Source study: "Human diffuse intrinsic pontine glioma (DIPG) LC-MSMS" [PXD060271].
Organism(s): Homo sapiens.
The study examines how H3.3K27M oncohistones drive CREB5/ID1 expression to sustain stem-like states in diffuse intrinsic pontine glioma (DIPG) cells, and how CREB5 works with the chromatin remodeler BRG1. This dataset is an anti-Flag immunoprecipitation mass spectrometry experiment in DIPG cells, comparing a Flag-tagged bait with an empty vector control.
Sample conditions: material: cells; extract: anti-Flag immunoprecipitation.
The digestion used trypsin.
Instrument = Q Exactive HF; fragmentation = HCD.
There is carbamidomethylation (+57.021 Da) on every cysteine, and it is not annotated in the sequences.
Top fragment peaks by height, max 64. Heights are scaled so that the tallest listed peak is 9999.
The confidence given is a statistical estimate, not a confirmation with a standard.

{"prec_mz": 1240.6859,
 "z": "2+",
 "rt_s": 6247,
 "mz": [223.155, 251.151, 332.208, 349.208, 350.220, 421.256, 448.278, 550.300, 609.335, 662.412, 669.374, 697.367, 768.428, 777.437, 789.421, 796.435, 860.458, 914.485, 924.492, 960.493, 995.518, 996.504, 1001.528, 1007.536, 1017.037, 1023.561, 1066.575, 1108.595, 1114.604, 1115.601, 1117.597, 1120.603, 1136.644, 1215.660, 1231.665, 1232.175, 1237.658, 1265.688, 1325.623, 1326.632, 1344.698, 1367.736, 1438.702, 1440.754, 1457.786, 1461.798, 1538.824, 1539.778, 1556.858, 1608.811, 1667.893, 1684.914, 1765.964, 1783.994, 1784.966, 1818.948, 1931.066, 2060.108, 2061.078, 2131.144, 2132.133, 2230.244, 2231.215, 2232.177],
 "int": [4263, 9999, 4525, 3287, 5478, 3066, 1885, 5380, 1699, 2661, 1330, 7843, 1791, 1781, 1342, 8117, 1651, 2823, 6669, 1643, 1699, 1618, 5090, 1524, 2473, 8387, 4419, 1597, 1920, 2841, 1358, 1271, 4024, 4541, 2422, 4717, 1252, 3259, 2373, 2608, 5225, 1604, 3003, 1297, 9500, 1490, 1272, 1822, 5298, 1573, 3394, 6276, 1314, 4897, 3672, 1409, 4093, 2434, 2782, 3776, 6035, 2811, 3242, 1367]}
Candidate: HLVAEFVQVLETLSHDTLVTTK
Match probability: 0.90
PTMs: none; Share of listed intensity explained: 81%; Backbone bonds with an ion: 18 of 21; Protein match: CCAAT/enhancer-binding protein zeta (CEBPZ, Q03701)
Peak identities: 223.155 (a(2)); 251.151 (b(2)); 332.208 (b(3)-H2O); 349.208 (y(3)); 350.220 (b(3)); 421.256 (b(4)); 448.278 (y(4)); 550.300 (b(5)); 662.412 (y(6)); 669.374 (a(6)); 697.367 (b(6)); 777.437 (y(7)); 796.435 (b(7)); 914.485 (y(8)); 924.492 (b(8)); 960.493 (b(17)^2+); 1001.528 (y(9)); 1017.037 (b(18)^2+); 1023.561 (b(9)); 1066.575 (b(19)^2+); 1108.595 (b(20)-NH3^2+); 1114.604 (y(10)); 1115.601 (y(20)^2+); 1136.644 (b(10)); 1215.660 (y(11)); 1231.665 (p-H2O^2+); 1232.175 (p-NH3^2+); 1265.688 (b(11)); 1344.698 (y(12)); 1440.754 (y(13)-NH3); 1457.786 (y(13)); 1461.798 (b(13)-H2O); 1538.824 (y(14)-H2O); 1556.858 (y(14)); 1667.893 (y(15)-NH3); 1684.914 (y(15)); 1765.964 (y(16)-H2O); 1783.994 (y(16)); 1818.948 (b(16)); 1931.066 (y(17)); 2060.108 (y(18)); 2131.144 (y(19)); 2132.133 (b(19))